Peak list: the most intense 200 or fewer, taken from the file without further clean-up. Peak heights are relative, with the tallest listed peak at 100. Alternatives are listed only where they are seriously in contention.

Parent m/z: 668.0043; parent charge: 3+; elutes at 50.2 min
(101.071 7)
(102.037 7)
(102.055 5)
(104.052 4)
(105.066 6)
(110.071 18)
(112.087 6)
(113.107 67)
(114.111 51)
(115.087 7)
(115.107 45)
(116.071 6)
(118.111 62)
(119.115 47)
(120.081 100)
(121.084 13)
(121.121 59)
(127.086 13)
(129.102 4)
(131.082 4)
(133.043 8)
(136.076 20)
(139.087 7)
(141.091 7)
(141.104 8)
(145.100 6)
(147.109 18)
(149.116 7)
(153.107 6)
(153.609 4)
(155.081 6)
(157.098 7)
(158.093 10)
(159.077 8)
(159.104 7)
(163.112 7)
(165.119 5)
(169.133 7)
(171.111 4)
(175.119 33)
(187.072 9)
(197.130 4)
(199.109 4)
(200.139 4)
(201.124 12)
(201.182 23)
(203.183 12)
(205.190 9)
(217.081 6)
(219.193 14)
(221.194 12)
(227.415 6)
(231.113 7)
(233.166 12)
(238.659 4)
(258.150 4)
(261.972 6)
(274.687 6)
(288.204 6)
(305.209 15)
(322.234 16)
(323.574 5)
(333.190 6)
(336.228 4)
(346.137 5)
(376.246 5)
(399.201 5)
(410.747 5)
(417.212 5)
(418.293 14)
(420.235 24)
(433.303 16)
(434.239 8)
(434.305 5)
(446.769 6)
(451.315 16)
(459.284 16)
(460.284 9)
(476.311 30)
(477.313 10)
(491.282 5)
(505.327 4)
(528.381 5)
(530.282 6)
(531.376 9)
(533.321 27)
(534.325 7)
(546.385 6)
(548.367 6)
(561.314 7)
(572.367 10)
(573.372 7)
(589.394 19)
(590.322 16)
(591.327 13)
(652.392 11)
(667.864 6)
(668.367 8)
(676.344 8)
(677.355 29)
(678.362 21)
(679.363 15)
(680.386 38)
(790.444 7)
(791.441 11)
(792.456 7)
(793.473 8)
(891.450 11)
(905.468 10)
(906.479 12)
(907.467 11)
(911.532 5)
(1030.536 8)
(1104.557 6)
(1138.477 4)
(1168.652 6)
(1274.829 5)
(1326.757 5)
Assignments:
  101.07 imm(Q)
  112.09 imm(R-NH3)
  113.11 tag reporter
  114.11 tag reporter
  115.11 tag reporter
  118.11 tag reporter
  119.12 tag reporter
  121.12 tag reporter
  133.04 imm(C(cam))
  158.09 y1-NH3
  175.12 y1
  288.20 y2
  305.21 intact tag
  420.24 b1
  505.33 a2
  533.32 b2
  534.33 b2 M+1
  561.31 y4
  652.39 a3
  676.34 y5
  680.39 b3
  793.47 b4
  891.45 y7
  1138.48 y9
Possible identities: {"[+304.2054]-DLFLASC[+57.0215]SQDC[+57.0215]LIR": "99%"}
Mods: an iTRAQ 8-plex tag on the N-terminus, carbamidomethylation on C7 and carbamidomethylation on C11; Chemical formula: C78[13C]7H140N23[15N]O27S2; Theoretical neutral mass: 2000.9966 Da; Precursor error: -2.8 ppm; Explained intensity: 38%; Backbone bonds with an ion: 10 of 13; Source protein: Elongator complex protein 2 (ELP2, A0A8C2S6E5); Organism: Capra hircus; Neutral mass: 2000.991 Da; Stretches of unproven order: S6-C7, S8-Q9, C11-L12

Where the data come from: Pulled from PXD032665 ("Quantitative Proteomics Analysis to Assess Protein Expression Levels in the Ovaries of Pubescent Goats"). Material from Capra hircus was analysed. Experimental condition: strain: Anhui white goat; material: ovary; itraq mix: prepubertal and pubertal ovaries. Protein digestion was performed with trypsin. The instrument in this experiment was Q Exactive HF.